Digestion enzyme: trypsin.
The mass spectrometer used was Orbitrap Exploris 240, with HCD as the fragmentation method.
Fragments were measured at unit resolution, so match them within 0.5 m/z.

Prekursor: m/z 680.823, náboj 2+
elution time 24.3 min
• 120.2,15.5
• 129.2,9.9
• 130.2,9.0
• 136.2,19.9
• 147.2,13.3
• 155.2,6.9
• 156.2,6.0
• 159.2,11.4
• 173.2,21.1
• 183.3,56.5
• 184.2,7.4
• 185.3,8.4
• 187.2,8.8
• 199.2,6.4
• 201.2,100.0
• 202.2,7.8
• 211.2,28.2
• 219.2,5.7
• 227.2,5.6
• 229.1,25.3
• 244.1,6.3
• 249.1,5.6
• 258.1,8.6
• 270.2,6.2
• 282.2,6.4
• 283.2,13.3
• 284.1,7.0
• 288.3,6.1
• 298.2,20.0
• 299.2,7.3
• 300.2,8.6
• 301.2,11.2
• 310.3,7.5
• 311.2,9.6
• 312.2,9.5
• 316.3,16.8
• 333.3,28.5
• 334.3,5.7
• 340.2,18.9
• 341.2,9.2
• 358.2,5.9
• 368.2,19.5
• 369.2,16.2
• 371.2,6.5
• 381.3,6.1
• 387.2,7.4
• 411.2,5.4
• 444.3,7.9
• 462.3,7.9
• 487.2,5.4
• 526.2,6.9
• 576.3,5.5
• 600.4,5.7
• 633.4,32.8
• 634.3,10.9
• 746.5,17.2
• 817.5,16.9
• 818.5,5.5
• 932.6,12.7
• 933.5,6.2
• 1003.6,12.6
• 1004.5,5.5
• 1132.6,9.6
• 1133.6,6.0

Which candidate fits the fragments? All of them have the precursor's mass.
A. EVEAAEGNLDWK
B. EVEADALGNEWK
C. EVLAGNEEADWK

Best fit: B
Matching b and y ions: 7 for A, 12 for B and 4 for C.

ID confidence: near certain
Identified fragments:
129.2,y1-H2O
147.2,y1
159.2,imm. W
201.2,a2
211.2,b2-H2O
229.1,b2
316.3,y2-NH3
333.3,y2
340.2,b3-H2O
358.2,b3
411.2,b4-H2O
444.3,y3-H2O
462.3,y3
526.2,b5-H2O
576.3,y4
633.4,y5
634.3,y5+i
746.5,y6
817.5,y7
818.5,y7+i
932.6,y8
933.5,y8+i
1003.6,y9
1004.5,y9+i
1132.6,y10
1133.6,y10+i